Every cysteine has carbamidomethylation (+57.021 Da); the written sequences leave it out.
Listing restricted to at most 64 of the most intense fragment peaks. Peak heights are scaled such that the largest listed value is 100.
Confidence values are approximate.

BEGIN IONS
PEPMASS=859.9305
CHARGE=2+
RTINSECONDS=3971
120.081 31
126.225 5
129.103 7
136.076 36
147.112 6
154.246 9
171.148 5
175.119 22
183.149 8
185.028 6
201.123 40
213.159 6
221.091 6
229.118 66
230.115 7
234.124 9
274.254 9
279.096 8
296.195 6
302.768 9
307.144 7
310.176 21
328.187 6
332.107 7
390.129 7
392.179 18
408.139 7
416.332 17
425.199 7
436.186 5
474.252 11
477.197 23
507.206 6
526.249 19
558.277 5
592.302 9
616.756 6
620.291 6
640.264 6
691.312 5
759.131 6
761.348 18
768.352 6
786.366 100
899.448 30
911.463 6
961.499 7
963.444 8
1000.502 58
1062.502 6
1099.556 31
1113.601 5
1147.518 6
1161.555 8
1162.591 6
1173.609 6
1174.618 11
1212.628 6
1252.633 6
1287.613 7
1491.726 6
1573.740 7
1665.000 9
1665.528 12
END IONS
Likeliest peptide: VEYDLVTLPYTDYK (secure, 99%)
Modified residues: none
Elemental formula: C81H119N15O26
Calculated monoisotopic mass: 1717.8451 Da
Explained intensity: 60%
Backbone bonds with an ion: 11 of 13
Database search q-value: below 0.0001
Protein: LP09696p (Tango9, Q9VGF5)
Protein positions: 168-181
Taxon: Drosophila melanogaster
Neutral mass: 1717.846 Da
Stretches of unproven order: V1-E2, P9-Y10
Interpreted peaks: 129.103: y1-H2O, 136.076: imm(Y), 147.112: y1, 201.123: a2, 213.159: LV internal, 229.118: b2, 279.096: YD internal, 310.176: y2, 328.187: DLV internal, 390.129: EYD-H2O internal, 392.179: b3, 408.139: EYD internal, 425.199: y3, 477.197: PYTD internal, 507.206: b4, 526.249: y4, 620.291: b5, 640.264: PYTDY internal, 768.352: y6-H2O, 786.366: y6, 899.448: y7, 1000.502: y8, 1099.556: y9

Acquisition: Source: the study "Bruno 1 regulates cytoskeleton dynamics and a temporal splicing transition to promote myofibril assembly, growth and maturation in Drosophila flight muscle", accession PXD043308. Species: Drosophila melanogaster. The digest was prepared with trypsin. Instrument and fragmentation method: Q Exactive HF, HCD.